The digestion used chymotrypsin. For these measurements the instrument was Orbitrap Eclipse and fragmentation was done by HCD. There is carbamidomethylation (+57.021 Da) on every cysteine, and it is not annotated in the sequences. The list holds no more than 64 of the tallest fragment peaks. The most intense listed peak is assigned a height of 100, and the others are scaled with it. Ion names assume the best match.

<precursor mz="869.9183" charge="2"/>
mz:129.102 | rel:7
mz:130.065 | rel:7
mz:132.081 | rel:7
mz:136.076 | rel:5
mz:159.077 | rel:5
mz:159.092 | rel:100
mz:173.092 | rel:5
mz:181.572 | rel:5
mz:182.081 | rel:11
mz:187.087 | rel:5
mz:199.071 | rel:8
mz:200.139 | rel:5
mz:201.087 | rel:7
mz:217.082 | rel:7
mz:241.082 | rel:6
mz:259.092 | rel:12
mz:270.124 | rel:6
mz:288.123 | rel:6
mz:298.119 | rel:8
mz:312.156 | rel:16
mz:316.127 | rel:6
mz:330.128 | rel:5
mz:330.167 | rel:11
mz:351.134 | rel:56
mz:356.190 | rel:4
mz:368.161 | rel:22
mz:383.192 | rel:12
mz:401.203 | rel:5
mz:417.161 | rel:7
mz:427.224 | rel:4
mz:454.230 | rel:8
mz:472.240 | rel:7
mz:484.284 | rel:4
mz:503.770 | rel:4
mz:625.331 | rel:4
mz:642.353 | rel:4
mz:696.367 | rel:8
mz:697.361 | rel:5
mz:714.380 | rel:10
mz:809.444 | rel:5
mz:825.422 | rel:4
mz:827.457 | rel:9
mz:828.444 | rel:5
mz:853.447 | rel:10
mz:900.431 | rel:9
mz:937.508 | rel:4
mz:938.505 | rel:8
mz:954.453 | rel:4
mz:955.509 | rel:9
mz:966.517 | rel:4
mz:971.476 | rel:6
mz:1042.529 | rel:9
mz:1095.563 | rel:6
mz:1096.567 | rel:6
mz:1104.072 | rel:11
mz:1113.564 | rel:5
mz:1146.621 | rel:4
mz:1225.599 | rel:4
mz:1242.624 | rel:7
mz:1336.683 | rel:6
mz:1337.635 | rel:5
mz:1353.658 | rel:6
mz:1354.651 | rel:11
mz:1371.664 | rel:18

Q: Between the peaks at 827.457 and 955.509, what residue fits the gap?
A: The observed gap, 128.052, agrees with the residue mass of glutamine (Q), 128.059.

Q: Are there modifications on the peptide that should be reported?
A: Modifications to report: none.

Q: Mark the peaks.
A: 136.076: imm Y, 159.077: SA internal, 159.092: imm W, 173.092: AE-CO internal, 182.081: y1, 199.071: b2-H2O, 200.139: AK internal, 201.087: AE internal, 217.082: b2, 241.082: EE-H2O internal, 259.092: EE internal, 298.119: EW-H2O internal, 312.156: b3-H2O, 316.127: EW internal, 330.128: AEE internal, 330.167: b3, 356.190: NLQ internal, 368.161: y2, 383.192: b4-H2O, 401.203: b4, 417.161: SAEE internal, 454.230: b5-H2O, 472.240: b5, 696.367: b7-H2O, 697.361: b7-NH3, 714.380: b7, 809.444: b8-H2O, 827.457: b8, 937.508: b9-H2O, 938.505: b9-NH3, 955.509: b9, 1095.563: b11-H2O, 1096.567: b11-NH3, 1225.599: b12-NH3, 1242.624: b12, 1353.658: b13-H2O, 1354.651: b13-NH3, 1371.664: b13

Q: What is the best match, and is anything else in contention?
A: ESLAAKNLQSAEEWY [high, 99%]

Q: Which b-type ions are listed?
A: b2, b3, b4, b5, b7, b8, b9, b12 and b13.

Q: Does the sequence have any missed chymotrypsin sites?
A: Cleavage was missed after L3, L8 and W14, for a total of 3.